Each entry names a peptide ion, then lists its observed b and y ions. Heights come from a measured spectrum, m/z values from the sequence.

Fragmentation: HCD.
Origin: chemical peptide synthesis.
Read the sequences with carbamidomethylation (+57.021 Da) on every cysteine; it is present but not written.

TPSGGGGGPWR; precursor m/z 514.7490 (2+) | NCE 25
175.119	40	y1
199.108	290	b2
286.140	60	b3
343.161	40	b4
343.672	30	y7^2
372.183	20	y8^2
400.183	30	b5
415.699	150	y9^2
464.225	999	y10^2
572.294	60	y5
629.315	120	y6
686.337	170	y7
743.358	270	y8
830.390	559	y9
854.379	10	b10
927.443	30	y10

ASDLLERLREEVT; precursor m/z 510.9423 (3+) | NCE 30
120.066	130	y1
159.076	130	b2
274.103	40	b3
451.756	30	y7^2
516.278	50	y8^2
572.820	190	y9^2
592.325	10	b10^2
629.362	350	y10^2
656.846	360	b11^2
686.875	999	y11^2
706.381	140	b12^2
730.391	839	y12^2

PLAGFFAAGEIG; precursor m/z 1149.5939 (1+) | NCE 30
211.144	440	b2
282.181	799	b3
339.203	579	b4
486.271	999	b5
633.340	989	b6
704.377	809	b7
775.414	480	b8
832.435	270	b9
961.478	829	b10

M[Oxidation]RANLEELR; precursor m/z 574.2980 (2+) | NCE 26
175.119	210	y1
288.203	999	y2
304.144	20	b2
417.246	150	y3
430.700	40	b7^2
500.780	30	y8^2
546.288	50	y4
602.308	20	b5
659.372	20	y5
731.350	150	b6
773.415	40	y6
844.452	160	y7
860.393	739	b7
973.477	130	b8

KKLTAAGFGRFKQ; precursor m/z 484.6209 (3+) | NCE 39
129.102	999	b2^2
147.076	679	y1
257.197	90	b2
275.171	40	y2
370.281	40	b3
391.719	50	y6^2
420.230	90	y7^2
455.748	90	y8^2
491.267	70	y9^2
541.791	50	y10^2
542.366	40	b5
578.341	20	y4
598.333	20	y11^2
613.403	20	b6
635.362	320	y5
662.380	20	y12^2
670.425	40	b7
782.431	170	y6
839.452	519	y7
910.489	340	y8
981.526	260	y9
1082.574	200	y10
1177.684	20	b11
1195.658	40	y11

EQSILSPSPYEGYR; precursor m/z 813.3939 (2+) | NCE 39
175.119	358	y1
258.108	326	b2
338.182	53	y2
345.140	294	b3
395.204	662	y3
458.225	32	b4
524.246	84	y4
528.243	21	y9^2
687.310	53	y5
784.362	326	y6
871.394	137	y7
968.447	999	y8
1055.479	778	y9
1168.563	536	y10
1281.647	74	y11
1368.679	137	y12

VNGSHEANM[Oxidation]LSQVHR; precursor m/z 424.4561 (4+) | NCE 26
175.119	170	y1
206.127	20	y3^2
214.119	80	b2
312.178	220	y2
313.672	130	y5^2
370.214	70	y6^2
405.180	50	b8^2
411.246	280	y3
443.732	50	y7^2
446.551	50	y11^3
475.561	20	y12^3
478.698	80	b9^2
494.569	240	y13^3
495.231	80	b5
500.753	10	y8^2
532.583	270	y14^3
536.272	60	y9^2
539.305	470	y4
600.793	80	y10^2
626.337	999	y5
669.323	60	y11^2
739.421	180	y6
809.354	20	b8

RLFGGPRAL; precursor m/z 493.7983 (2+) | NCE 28
132.102	200	y1
203.139	230	y2
270.192	100	b2
392.732	999	b7^2
417.261	140	b3
428.251	200	b8^2
456.293	60	y4
474.282	110	b4
513.314	60	y5
531.304	370	b5
570.336	170	y6
717.404	519	y7
830.488	609	y8

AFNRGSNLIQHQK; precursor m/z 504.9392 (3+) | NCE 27
147.113	265	y1
219.113	122	b2
275.171	163	y2
327.190	285	y5^2
374.180	224	b7^2
383.732	122	y6^2
412.230	367	y3
430.722	469	b8^2
440.754	61	y7^2
540.289	999	y4
619.823	143	b11^2
633.310	184	b6
647.852	714	y11^2
653.373	836	y5
683.852	224	b12^2
721.387	489	y12^2
747.353	918	b7
766.457	102	y6
860.437	979	b8
973.521	122	b9
1101.580	102	b10

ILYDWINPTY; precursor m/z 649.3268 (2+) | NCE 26
182.081	579	y1
227.175	649	b2
283.129	200	y2
380.182	999	y3
390.239	80	b3
494.225	470	y4
505.266	140	b4
691.345	490	b5
804.429	340	b6
918.472	539	b7
1071.478	90	y8
1116.572	120	b9